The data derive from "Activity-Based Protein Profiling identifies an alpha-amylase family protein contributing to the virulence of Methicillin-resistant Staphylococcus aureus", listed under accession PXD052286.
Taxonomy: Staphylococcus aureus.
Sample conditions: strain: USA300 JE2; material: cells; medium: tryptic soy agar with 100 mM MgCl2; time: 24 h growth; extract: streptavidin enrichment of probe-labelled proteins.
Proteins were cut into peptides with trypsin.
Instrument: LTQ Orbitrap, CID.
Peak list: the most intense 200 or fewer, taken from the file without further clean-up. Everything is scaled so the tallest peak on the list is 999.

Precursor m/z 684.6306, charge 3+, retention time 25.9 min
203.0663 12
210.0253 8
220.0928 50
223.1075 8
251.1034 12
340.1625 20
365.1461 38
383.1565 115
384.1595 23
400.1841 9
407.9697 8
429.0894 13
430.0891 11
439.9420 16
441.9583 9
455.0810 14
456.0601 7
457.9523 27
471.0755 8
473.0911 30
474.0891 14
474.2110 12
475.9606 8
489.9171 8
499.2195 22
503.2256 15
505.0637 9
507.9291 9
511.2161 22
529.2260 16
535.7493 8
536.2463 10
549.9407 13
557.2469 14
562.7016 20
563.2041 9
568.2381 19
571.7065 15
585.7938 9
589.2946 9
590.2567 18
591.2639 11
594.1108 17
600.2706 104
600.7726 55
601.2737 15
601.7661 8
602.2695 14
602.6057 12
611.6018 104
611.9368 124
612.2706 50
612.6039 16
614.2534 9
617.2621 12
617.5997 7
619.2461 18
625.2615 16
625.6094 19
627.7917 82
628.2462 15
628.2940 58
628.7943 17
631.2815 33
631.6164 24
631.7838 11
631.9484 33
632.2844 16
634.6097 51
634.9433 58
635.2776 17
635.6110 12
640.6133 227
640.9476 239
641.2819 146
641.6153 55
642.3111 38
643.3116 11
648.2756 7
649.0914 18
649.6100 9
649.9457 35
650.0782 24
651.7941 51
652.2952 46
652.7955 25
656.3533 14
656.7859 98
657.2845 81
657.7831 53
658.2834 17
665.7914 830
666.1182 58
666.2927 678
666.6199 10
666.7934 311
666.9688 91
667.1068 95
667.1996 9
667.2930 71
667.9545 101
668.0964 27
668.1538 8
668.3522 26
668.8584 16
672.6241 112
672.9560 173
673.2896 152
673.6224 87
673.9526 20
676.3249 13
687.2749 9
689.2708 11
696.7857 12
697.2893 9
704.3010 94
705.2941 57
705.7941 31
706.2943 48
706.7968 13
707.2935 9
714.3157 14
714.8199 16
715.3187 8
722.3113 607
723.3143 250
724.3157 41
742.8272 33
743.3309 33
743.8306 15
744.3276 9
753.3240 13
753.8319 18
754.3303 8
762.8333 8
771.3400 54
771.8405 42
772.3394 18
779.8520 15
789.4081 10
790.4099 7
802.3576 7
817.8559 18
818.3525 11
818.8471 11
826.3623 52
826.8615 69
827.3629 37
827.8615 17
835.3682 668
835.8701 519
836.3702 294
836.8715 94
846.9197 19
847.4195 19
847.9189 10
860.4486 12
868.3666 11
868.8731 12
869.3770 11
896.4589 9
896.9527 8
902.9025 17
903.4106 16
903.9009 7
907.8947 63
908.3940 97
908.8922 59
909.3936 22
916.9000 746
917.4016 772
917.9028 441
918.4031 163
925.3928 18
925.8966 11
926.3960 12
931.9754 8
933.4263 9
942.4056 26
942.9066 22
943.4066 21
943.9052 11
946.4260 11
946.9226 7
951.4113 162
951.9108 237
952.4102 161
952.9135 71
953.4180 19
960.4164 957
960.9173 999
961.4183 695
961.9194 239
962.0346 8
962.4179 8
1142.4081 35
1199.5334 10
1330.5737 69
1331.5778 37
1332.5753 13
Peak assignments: y2 +SN 220.0928 | y3 +Y 383.1565 | y4 +Q 511.2161 | y5 +G 568.2381 | y6 +G 625.2615 | y7 +P 722.3113 | y14^2 826.8615 | b4 400.1841 | b5 +E 529.2260 | b6 +I 642.3111 | b8 +YQ 933.4263 | b9^2 +H 535.7493 | b10 +E 1199.5334 | b10^2 600.2706 | b11 +M 1330.5737 | b11^2 665.7914 | b12^2 +P 714.3157 | b13^2 +G 742.8272 | b14^2 +G 771.3400 | b15^2 +Q 835.3682 | b16^2 +Y 916.9000 | b17^2 +S 960.4164 | y2-NH3 203.0663 | y3-H2O 365.1461 | y7-H2O 704.3010 | y12-H2O^2 696.7857 | y13-H2O^2 753.3240 | y14-H2O^2 817.8559 | y15-H2O^2 868.3666 | y16-H2O^2 925.3928 | b11-H2O^2 656.7859 | b14-NH3^2 762.8333 | b15-H2O^2 826.3623 | b16-H2O^2 907.8947 | b16-NH3^2 908.3940 | b17-H2O^2 951.4113 | b17-NH3^2 951.9108 | YS-CO internal 223.1075 | YS internal 251.1034 | PGGQ internal 340.1625 | PGGQY internal 503.2256 | PGGQYS internal 590.2567 | y3 M+1 384.1595 | PGGQYS internal M+1 591.2639 | b10^2 M+1 600.7726 | b10^2 M+2 601.2737 | b6 M+1 643.3116 | b11-H2O^2 M+1 657.2845 | b11-H2O^2 M+2 657.7831 | b11-H2O^2 M+3 658.2834 | b11^2 M+1 666.2927 | b11^2 M+2 666.7934 | y12-H2O^2 M+1 697.2893 | b12^2 M+1 714.8199 | b12^2 M+2 715.3187 | y7 M+1 723.3143 | y7 M+2 724.3157 | b13^2 M+1 743.3309 | b13^2 M+2 743.8306 | b13^2 M+3 744.3276 | y13-H2O^2 M+1 753.8319 | y13-H2O^2 M+2 754.3303 | b14^2 M+1 771.8405 | b14^2 M+2 772.3394 | y14-H2O^2 M+1 818.3525 | y14-H2O^2 M+2 818.8471 | y14^2 M+1 827.3629 | y14^2 M+2 827.8615 | b15^2 M+1 835.8701 | b15^2 M+2 836.3702 | b15^2 M+3 836.8715 | y15-H2O^2 M+1 868.8731 | y15-H2O^2 M+2 869.3770 | b16-NH3^2 M+1 908.8922 | b16-NH3^2 M+2 909.3936 | b16^2 M+1 917.4016 | b16^2 M+2 917.9028 | b16^2 M+3 918.4031 | y16-H2O^2 M+1 925.8966 | y16-H2O^2 M+2 926.3960 | b17-NH3^2 M+1 952.4102 | b17-NH3^2 M+2 952.9135 | b17-NH3^2 M+3 953.4180 | b17^2 M+1 960.9173 | b17^2 M+2 961.4183 | b17^2 M+3 961.9194 | b11 M+1 1331.5778 | b11 M+2 1332.5753
Suggested sequence: SPNTEIYQHEMPGGQYSN - 0.99
Error: +0.4 ppm
Backbone bonds with an ion: 13 of 17
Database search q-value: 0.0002
Source protein: Pyruvate carboxylase (pycA, A0A0H3JRU9)
Species: Staphylococcus aureus
Precursor neutral mass: 2050.870 Da
Residues whose order the peaks leave open: S1-T4, Y7-Q8